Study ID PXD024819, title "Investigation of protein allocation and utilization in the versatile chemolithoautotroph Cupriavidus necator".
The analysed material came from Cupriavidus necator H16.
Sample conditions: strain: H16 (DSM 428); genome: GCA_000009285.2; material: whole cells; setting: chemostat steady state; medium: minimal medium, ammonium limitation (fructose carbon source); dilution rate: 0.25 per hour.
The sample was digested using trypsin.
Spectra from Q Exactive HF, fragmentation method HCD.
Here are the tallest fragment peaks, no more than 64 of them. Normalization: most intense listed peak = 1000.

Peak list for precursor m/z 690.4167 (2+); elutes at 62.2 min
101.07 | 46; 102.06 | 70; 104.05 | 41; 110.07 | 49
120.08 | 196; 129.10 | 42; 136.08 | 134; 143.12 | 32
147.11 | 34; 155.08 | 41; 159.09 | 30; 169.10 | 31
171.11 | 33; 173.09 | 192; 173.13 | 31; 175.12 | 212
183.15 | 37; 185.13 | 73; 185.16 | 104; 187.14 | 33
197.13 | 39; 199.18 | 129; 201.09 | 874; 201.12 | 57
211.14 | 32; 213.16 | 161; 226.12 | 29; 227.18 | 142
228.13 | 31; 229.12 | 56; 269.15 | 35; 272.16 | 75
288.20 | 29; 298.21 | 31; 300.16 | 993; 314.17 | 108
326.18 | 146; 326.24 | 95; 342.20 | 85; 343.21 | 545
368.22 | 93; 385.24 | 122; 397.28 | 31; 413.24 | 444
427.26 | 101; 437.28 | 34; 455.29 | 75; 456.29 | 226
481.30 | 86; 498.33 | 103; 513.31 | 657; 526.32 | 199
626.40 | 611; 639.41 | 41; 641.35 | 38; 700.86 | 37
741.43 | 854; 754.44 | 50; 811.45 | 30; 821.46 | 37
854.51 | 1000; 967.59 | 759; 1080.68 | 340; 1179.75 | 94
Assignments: 175.12 y1 +R, 343.21 y3 +PA, 456.29 y4 +L, 513.31 y5 +G, 626.40 y6 +L, 741.43 y7 +D, 854.51 y8 +L, 967.59 y9 +L, 1080.68 y10 +L, 1179.75 y11 +V, 201.09 b2 +AE, 300.16 b3 +V, 413.24 b4 +L, 526.32 b5 +L, 639.41 b6 +L, 754.44 b7 +D, 326.18 y3-NH3, 173.09 a2, 272.16 a3, 385.24 a4, 498.33 a5, 143.12 internal-LG-CO, 169.10 internal-PA, 171.11 internal-LG, 183.15 internal-LP-CO, 185.16 internal-VL-CO, 199.18 internal-LL-CO, 201.12 internal-EV-CO, 211.14 internal-LP, 213.16 internal-VL, 227.18 internal-LL, 229.12 internal-EV, 326.24 internal-VLL, 342.20 internal-EVL, 455.29 internal-EVLL, 102.06 Imm-E
Top hit: AEVLLLDLGLPAR 0.99
Modifications: none | Elemental formula: C63H110N16O18 | Theoretical neutral mass: 1378.8184 Da | Error: +0.3 ppm | Intensity explained: 86% | Species: Cupriavidus necator | Precursor neutral mass: 1378.819 Da | Residues whose order the peaks leave open: A1-E2, P11-A12